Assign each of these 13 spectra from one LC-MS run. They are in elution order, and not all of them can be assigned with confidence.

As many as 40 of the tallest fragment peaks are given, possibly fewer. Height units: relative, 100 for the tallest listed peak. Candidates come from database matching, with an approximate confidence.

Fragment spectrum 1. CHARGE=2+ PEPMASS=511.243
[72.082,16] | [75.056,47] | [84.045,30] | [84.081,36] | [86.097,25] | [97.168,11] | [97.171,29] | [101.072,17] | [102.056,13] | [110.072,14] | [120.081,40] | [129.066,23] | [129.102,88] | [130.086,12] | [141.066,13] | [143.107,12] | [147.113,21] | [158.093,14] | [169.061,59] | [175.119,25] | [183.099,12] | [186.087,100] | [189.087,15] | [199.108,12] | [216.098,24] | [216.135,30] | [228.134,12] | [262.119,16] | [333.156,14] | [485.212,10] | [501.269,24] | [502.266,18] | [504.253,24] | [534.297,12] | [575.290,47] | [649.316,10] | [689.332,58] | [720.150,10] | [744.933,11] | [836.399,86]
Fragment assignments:
* 186.087 = b2
* 836.399 = y7
* 169.061 = b2-NH3
* 689.332 = y6
* 575.290 = y5
* 120.081 = immonium F
* 84.045 = immonium Q-NH3
* 175.119 = y1
* 504.253 = y4
* 216.098 = int NT
* 101.072 = immonium Q
* 262.119 = int FN
* 333.156 = b3
* 158.093 = a2
Best hit: GQFNANNTR
Certainty: near certain, 99%
Also possible: none
PTMs: none
Monoisotopic mass: 1020.4737 Da
Explained intensity: 51%
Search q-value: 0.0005

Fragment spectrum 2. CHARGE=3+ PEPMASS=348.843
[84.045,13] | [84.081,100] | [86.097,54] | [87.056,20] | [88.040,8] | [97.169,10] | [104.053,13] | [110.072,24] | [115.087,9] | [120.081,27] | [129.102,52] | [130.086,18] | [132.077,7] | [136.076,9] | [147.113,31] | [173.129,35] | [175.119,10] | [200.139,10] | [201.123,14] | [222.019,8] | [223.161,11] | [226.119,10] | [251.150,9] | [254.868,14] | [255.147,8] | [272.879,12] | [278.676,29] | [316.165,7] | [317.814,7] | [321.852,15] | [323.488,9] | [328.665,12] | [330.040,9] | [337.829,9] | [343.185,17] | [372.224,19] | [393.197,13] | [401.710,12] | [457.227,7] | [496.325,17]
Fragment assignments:
* 84.081 = immonium K-NH3
* 86.097 = immonium L/I
* 129.102 = y1-H2O
* 147.113 = y1
* 278.676 = y5-H2O++
* 87.056 = a1
* 130.086 = y1-NH3
* 84.045 = immonium E-H2O
* 393.197 = y6-NH3++
* 401.710 = y6++
* 223.161 = y4++
* 457.227 = y7-NH3++
Best hit: NQC(nem)EGIKK
Certainty: very likely, 90%
Also possible: none
PTMs: N-ethylmaleimide on C3
Monoisotopic mass: 1043.5070 Da
Explained intensity: 50%
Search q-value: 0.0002

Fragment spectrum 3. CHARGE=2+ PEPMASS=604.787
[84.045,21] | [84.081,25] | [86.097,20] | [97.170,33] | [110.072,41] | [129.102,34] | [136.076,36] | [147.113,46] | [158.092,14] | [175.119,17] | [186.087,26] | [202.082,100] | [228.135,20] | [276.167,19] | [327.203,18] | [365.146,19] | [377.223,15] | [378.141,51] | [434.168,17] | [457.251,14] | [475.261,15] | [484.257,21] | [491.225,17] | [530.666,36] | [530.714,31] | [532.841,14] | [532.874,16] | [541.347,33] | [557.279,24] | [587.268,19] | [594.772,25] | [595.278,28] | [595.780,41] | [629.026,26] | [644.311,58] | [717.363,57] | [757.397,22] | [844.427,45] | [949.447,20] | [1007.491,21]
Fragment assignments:
* 202.082 = b2
* 644.311 = y6
* 844.427 = y8
* 595.780 = prec-H2O++
* 110.072 = immonium H
* 136.076 = immonium Y
* 557.279 = y5
* 757.397 = y7
* 1007.491 = y9
* 86.097 = immonium L/I
* 276.167 = y2
* 365.146 = b3
* 175.119 = y1
* 434.168 = b4-H2O
* 158.092 = y1-NH3
Best hit: SNYSLSGSHTR
Certainty: near certain, 99%
Also possible: none
PTMs: none
Monoisotopic mass: 1207.5582 Da
Explained intensity: 43%
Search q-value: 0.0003

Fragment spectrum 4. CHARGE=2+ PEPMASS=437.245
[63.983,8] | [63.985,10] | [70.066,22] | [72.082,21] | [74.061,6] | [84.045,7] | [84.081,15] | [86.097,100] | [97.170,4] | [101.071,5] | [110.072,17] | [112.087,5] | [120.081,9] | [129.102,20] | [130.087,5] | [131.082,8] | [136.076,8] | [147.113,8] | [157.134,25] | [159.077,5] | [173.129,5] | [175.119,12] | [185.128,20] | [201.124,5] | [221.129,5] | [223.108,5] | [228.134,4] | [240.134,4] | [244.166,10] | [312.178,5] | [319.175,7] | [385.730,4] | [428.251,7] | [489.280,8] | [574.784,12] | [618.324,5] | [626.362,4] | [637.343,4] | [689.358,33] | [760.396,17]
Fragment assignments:
* 86.097 = immonium L/I
* 689.358 = y6
* 157.134 = a2
* 185.128 = b2
* 760.396 = y7
* 175.119 = y1
* 489.280 = y4
* 84.045 = immonium E-H2O
* 618.324 = y5
* 173.129 = int LS-CO
* 201.124 = int LS
* 112.087 = immonium R-NH3
* 228.134 = int NL
Best hit: IAAENLSR
Certainty: near certain, 99%
Also possible: none
PTMs: none
Monoisotopic mass: 872.4716 Da
Explained intensity: 51%
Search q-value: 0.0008

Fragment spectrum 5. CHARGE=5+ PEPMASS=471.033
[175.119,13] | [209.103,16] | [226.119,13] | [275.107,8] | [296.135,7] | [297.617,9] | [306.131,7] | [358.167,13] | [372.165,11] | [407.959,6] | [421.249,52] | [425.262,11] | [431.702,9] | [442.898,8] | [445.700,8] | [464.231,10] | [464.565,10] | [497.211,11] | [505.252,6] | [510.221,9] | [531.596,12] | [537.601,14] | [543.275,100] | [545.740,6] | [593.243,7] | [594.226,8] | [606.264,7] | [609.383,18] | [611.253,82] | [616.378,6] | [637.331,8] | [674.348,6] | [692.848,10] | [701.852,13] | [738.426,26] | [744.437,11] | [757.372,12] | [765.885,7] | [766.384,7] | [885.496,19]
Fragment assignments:
* 543.275 = y13+++
* 611.253 = b6
* 738.426 = y6
* 885.496 = y7
* 609.383 = y5
* 209.103 = b2
* 175.119 = y1
* 226.119 = int PQ
* 701.852 = y11++
* 757.372 = y12-NH3++
* 497.211 = b5
* 425.262 = y3
* 692.848 = y11-H2O++
* 297.617 = b6-NH3++
* 594.226 = b6-NH3
* 637.331 = y10++
* 306.131 = b6++
* 593.243 = b6-H2O
* 766.384 = y12++ iso1
* 296.135 = b3
* 765.885 = y12++
* 606.264 = int PQEHN
Best hit: AHSSNNIPQEHNHFEALHIR
Certainty: near certain, 99%
Also possible: none
PTMs: none
Monoisotopic mass: 2350.1315 Da
Explained intensity: 67%
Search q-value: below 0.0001

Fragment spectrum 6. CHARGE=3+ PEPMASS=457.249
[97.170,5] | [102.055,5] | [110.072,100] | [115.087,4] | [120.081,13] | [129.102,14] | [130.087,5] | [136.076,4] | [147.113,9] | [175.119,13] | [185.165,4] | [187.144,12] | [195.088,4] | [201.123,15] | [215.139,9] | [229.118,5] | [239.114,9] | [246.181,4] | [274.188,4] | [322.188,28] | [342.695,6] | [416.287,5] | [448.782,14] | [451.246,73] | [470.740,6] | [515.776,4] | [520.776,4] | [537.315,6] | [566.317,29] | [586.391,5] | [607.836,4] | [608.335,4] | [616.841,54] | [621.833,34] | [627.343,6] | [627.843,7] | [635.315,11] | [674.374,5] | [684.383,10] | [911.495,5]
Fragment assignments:
* 110.072 = immonium H
* 451.246 = prec-H2O+++
* 616.841 = y10++
* 566.317 = y9++
* 322.188 = y2
* 175.119 = y1
* 120.081 = immonium F
* 187.144 = int TI-CO
* 635.315 = y5
* 239.114 = b2
* 215.139 = int TI
* 102.055 = immonium E
* 608.335 = y10-H2O++ iso1
* 515.776 = b9-H2O++
* 607.836 = y10-H2O++
Best hit: HTINLRPSEFR
Certainty: near certain, 99%
Also possible: none
PTMs: none
Monoisotopic mass: 1368.7262 Da
Explained intensity: 66%
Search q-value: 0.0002

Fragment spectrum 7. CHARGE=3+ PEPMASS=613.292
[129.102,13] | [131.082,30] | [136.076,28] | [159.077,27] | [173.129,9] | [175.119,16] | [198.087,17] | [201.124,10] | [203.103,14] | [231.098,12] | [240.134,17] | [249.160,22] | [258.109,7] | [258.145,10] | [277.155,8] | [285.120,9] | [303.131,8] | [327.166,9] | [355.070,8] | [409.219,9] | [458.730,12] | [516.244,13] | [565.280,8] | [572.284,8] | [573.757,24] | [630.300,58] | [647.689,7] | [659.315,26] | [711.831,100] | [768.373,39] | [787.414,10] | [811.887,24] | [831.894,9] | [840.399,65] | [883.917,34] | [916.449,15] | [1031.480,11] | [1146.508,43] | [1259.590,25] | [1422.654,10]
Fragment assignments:
* 711.831 = y11++
* 840.399 = y14++
* 630.300 = y10++
* 1146.508 = y9
* 768.373 = y12++
* 883.917 = y15++
* 131.082 = a2
* 136.076 = immonium Y
* 159.077 = b2
* 659.315 = y5
* 1259.590 = y10
* 573.757 = y9++
* 811.887 = y13++
* 249.160 = int LY-CO
* 240.134 = int EK-H2O
* 198.087 = b3-H2O
* 175.119 = y1
* 916.449 = y7
* 516.244 = y8++
* 458.730 = y7++
* 1031.480 = y8
* 787.414 = y6
* 258.145 = int EK
* 1422.654 = y11
* 201.124 = int SL
* 409.219 = y3
* 173.129 = int SL-CO
* 285.120 = b4-H2O
* 831.894 = y14-NH3++
* 277.155 = int LY
* 303.131 = b4
* 572.284 = y4
Best hit: ASGSLYLDDEKSYAYR
Certainty: near certain, 99%
Also possible: none
PTMs: none
Monoisotopic mass: 1836.8530 Da
Explained intensity: 90%
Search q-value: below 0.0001

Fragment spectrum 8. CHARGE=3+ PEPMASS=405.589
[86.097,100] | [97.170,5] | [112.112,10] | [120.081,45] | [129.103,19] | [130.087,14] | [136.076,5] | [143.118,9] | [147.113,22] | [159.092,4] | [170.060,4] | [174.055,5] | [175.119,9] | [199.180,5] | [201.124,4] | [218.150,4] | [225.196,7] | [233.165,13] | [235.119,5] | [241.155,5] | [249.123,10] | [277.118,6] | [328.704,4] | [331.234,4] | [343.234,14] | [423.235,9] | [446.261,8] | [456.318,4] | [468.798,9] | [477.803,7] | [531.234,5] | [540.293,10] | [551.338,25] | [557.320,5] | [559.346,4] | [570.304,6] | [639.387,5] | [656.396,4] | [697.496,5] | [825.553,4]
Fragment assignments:
* 86.097 = immonium L/I
* 120.081 = immonium F
* 551.338 = y9++
* 147.113 = y1
* 129.103 = y1-H2O
* 343.234 = y3
* 130.087 = y1-NH3
* 233.165 = a2
* 249.123 = int FE-CO
* 468.798 = y8-H2O++
* 477.803 = y8++
* 277.118 = int FE
* 697.496 = y6
* 825.553 = y7
* 456.318 = y4
Best hit: IFEQLKIPVK
Certainty: near certain, 99%
Also possible: none
PTMs: none
Monoisotopic mass: 1213.7434 Da
Explained intensity: 68%
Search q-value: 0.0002

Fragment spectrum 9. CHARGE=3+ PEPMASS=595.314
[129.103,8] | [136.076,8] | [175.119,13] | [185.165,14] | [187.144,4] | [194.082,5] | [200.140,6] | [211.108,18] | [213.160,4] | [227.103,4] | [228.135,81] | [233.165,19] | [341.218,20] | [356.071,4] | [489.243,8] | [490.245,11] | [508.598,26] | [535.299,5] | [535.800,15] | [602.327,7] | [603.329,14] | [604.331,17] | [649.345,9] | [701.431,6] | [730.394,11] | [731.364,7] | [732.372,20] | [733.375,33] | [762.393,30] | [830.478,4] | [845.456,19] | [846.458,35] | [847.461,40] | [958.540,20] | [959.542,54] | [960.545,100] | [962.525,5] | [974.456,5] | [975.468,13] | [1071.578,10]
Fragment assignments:
* 762.393 = y13++
* 508.598 = y13+++
* 233.165 = a2
* 175.119 = y1
* 730.394 = y13-CH4SO++
* 649.345 = y11++
Best hit: FLPESHAM(ox)LGHIFIR
Certainty: toss-up, 60%
Also possible: none

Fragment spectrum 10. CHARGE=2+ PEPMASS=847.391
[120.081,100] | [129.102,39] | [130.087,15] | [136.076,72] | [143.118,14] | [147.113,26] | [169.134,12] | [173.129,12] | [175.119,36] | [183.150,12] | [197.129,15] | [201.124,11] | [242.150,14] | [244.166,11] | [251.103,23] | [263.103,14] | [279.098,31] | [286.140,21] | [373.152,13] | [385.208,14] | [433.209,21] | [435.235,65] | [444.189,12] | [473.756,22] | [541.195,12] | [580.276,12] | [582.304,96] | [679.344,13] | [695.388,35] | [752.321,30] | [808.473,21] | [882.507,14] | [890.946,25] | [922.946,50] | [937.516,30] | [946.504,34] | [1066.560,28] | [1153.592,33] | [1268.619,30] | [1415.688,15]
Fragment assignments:
* 120.081 = immonium F
* 582.304 = y4
* 136.076 = immonium Y
* 435.235 = y3
* 175.119 = y1
* 695.388 = y5
* 1153.592 = y9
* 279.098 = b2
* 937.516 = y7
* 1268.619 = y10
* 1066.560 = y8
* 251.103 = a2
* 808.473 = y6
* 1415.688 = y11
* 263.103 = int DF
* 541.195 = b4
Best hit: YDFDSEELIFPYR
Certainty: near certain, 99%
Also possible: none
PTMs: none
Monoisotopic mass: 1692.7672 Da
Explained intensity: 58%
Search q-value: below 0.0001

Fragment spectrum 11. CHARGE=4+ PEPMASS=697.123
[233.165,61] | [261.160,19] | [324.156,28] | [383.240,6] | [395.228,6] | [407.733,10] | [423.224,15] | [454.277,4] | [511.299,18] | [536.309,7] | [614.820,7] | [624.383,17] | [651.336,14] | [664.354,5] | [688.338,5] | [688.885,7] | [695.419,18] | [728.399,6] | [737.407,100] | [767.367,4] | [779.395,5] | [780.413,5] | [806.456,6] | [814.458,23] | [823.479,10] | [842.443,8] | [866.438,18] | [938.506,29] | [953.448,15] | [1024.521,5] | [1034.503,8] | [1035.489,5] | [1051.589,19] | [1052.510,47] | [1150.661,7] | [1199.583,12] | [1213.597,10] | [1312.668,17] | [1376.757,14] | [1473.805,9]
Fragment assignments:
* 737.407 = y14++
* 233.165 = a2
* 938.506 = y9
* 324.156 = int PPE
* 1051.589 = y10
* 261.160 = b2
* 695.419 = y7
* 511.299 = y5
* 624.383 = y6
* 1312.668 = b11
* 423.224 = int EVPP
* 1376.757 = y13
* 651.336 = int PPEVLD
* 1213.597 = b10
* 823.479 = y8
* 1473.805 = y14
* 842.443 = y23+++
* 536.309 = int PPEVL
* 688.885 = y13++
* 1150.661 = y11
* 383.240 = y3
* 728.399 = y14-H2O++
* 806.456 = y8-NH3
* 780.413 = y22+++
* 454.277 = y4
Best hit: LFWTLAHSQEVPPEVLDQALGAHVK
Certainty: near certain, 99%
Also possible: none
PTMs: none
Monoisotopic mass: 2784.4599 Da
Explained intensity: 72%
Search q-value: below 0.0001

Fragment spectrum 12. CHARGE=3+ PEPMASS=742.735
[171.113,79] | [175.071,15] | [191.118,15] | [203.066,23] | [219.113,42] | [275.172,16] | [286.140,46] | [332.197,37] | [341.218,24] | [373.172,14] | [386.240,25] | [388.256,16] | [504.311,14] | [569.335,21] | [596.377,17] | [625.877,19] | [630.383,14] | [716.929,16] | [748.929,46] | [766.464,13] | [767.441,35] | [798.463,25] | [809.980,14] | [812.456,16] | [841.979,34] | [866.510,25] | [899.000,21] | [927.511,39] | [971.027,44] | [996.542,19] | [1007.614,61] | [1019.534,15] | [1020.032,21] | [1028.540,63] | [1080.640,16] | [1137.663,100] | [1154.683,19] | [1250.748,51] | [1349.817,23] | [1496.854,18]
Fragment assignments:
* 1137.663 = y10
* 171.113 = b2
* 1028.540 = y19++
* 1250.748 = y11
* 286.140 = b3
* 748.929 = y13++
* 971.027 = y18++
* 927.511 = y17++
* 767.441 = y6
* 841.979 = y15++
* 798.463 = y14++
* 866.510 = y7
* 203.066 = int DS
* 1349.817 = y12
* 899.000 = y16++
* 1020.032 = y19-NH3++
* 569.335 = y10++
* 625.877 = y11++
* 996.542 = y19-CH4SO++
* 1496.854 = y13
* 716.929 = y13-CH4SO++
* 275.172 = y2
* 1080.640 = y9
* 388.256 = y3
* 1019.534 = y19-H2O++
* 175.071 = int DS-CO
* 809.980 = y15-CH4SO++
* 373.172 = b4
* 630.383 = y5
* 766.464 = y14-CH4SO++
Best hit: GLDSGNSVM(ox)VIGTLVHELLQK
Certainty: near certain, 99%
Also possible: none
PTMs: oxidation on M9
Monoisotopic mass: 2225.1726 Da
Explained intensity: 77%
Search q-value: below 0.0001

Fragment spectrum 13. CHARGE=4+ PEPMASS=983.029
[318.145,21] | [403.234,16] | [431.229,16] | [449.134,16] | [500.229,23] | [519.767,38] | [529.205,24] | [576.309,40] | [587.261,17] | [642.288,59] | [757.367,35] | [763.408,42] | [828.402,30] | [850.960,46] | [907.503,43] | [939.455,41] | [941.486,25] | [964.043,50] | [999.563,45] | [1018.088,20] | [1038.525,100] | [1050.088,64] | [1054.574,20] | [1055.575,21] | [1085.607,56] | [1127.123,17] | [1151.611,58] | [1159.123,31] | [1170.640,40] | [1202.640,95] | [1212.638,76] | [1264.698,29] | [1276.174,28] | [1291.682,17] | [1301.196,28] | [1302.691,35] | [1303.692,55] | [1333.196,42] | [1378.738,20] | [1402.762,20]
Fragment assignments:
* 1038.525 = b9
* 1202.640 = y23++
* 1050.088 = y20++
* 642.288 = b5
* 1151.611 = b10
* 1085.607 = y21++
* 964.043 = y18++
* 850.960 = y16++
* 999.563 = y19++
* 907.503 = y17++
* 1333.196 = y25++
* 763.408 = y7
* 939.455 = b8
* 576.309 = b10++
* 1170.640 = y23-CH4SO++
* 519.767 = b9++
* 1159.123 = y22++
* 1264.698 = b11
* 1276.174 = y24++
* 1301.196 = y25-CH4SO++
* 529.205 = b4
* 1018.088 = y20-CH4SO++
* 1378.738 = b12
* 1127.123 = y22-CH4SO++
Best hit: DFHELPSLVLLNFSM(ox)ATALITQRPAAEAISIIAGM(ox)R
Certainty: very likely, 90%
Also possible: none
PTMs: oxidation on M15 and oxidation on M35
Monoisotopic mass: 3928.0591 Da
Explained intensity: 71%
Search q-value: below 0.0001

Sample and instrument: The analysed material came from Drosophila melanogaster. S2R+ cells depleted by dsRNA over 6 days, MG132 for 6 h before RIPA lysis; SILAC heavy/light lysates mixed 1:1, in-gel trypsin digestion, C18 StageTips; LC-MS/MS on Q Exactive Plus, MaxQuant quantification. Recorded for this sample: strain: S2R+; material: cells; genotype: control knockdown (lacZ dsRNA). The protease used was trypsin. Instrument = Q Exactive Plus; fragmentation = HCD.